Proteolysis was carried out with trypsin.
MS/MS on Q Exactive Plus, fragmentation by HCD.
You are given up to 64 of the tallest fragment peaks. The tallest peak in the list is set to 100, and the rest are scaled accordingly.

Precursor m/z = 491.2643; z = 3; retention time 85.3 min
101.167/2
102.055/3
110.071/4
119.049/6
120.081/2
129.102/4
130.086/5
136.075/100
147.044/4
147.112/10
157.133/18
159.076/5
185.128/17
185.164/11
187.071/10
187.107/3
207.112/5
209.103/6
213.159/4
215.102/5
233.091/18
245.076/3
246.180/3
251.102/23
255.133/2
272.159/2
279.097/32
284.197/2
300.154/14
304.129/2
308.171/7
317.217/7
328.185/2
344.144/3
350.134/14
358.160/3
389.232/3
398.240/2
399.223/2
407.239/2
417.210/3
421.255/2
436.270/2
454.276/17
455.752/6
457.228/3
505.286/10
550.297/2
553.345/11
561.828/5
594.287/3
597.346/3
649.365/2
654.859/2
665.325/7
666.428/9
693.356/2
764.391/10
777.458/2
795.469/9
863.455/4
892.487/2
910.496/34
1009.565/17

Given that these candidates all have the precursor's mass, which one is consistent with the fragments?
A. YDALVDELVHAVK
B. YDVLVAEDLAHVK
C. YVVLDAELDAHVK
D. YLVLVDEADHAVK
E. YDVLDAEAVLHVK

Candidate A, YDALVDELVHAVK. A count of matched b and y ions gives 17 for A, 6 for B, 4 for C, 5 for D and 8 for E.

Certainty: 0.99
Fragment assignments:
102.055,E immonium
110.071,H immonium
129.102,y(1)-H2O
130.086,y(1)-NH3
136.075,Y immonium
147.112,y(1)
157.133,internal AL-CO
159.076,internal DA-CO
185.128,internal AL
185.164,internal LV-CO
187.071,internal DA
187.107,internal VD-CO
209.103,internal HA
213.159,internal LV
215.102,internal VD
245.076,internal DE
246.180,y(2)
251.102,a(2)
279.097,b(2)
284.197,internal ALV
300.154,internal DAL
308.171,internal VHA
317.217,y(3)
328.185,internal LVD
344.144,internal VDE
350.134,b(3)
358.160,internal DEL
389.232,y(7)-H2O++
398.240,y(7)++
399.223,internal DALV
407.239,internal VHAV
421.255,internal LVHA
454.276,y(4)
455.752,y(8)++
457.228,internal LVDE
505.286,y(9)++
553.345,y(5)
561.828,y(10)++
597.346,y(11)++
654.859,y(12)++
666.428,y(6)
777.458,y(7)-H2O
795.469,y(7)
892.487,y(8)-H2O
910.496,y(8)
1009.565,y(9)